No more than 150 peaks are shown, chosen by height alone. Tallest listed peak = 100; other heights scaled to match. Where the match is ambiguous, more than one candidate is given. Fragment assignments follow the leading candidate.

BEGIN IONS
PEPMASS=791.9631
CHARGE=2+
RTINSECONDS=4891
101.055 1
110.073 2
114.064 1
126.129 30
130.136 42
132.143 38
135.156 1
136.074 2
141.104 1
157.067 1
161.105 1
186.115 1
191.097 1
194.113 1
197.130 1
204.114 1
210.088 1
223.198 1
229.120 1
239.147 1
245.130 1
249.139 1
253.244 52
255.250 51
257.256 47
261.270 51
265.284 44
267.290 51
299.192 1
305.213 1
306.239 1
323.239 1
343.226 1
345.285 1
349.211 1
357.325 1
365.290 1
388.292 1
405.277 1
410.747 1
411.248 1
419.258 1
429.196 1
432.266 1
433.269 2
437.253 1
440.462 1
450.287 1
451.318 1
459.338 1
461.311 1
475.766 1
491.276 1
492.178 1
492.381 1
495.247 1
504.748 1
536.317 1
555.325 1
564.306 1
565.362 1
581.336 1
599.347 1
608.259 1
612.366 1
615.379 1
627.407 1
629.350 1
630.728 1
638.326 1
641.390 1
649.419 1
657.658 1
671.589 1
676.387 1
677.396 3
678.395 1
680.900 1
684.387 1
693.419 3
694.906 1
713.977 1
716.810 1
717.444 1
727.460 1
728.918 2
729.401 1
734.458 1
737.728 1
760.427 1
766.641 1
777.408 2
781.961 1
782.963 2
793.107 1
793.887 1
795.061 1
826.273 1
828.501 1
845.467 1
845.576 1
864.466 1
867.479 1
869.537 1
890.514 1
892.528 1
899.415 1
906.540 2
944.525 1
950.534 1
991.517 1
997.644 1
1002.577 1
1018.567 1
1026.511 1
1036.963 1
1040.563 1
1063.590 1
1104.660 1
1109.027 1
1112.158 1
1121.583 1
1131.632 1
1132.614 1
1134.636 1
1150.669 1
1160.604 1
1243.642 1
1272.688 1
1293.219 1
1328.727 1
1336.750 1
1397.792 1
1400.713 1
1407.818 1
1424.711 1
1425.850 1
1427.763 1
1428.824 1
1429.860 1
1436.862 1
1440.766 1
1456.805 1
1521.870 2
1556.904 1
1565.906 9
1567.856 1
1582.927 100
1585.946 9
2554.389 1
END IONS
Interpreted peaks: 451.318 [y1], 565.362 [y2], 693.419 [y3], 906.540 [y5], 1150.669 [y7], 433.269 [b1], 564.306 [b2], 677.396 [b3], 890.514 [b5], 1018.567 [b6], 1132.614 [b7], 676.387 [y3-NH3], 1002.577 [y6-NH3], 405.277 [a1], 536.317 [a2], 782.963 [p-H2O 2+], 1582.927 [p], 305.213 [tag ion], 126.129 [reporter], 130.136 [reporter], 132.143 [reporter], 135.156 [reporter], 678.395 [b3 M+1]
Rank 1: [+304.2071]-QMLNVQNK[+304.2071] [55%]; anything else [45%]

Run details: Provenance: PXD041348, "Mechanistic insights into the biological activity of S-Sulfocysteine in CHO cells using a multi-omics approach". Sample organism: Cricetulus griseus. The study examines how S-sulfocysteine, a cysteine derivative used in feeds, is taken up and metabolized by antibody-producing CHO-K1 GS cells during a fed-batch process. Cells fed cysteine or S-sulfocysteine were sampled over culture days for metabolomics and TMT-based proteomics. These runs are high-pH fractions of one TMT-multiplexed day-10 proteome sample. Experimental condition: run type: fraction series; strain: CHO-K1 GS; material: cells; extract: tryptic peptides, high pH reversed-phase fraction; fraction: fraction 4. The protein sample was treated with trypsin for digestion. Tandem mass spectra were obtained on timsTOF Pro.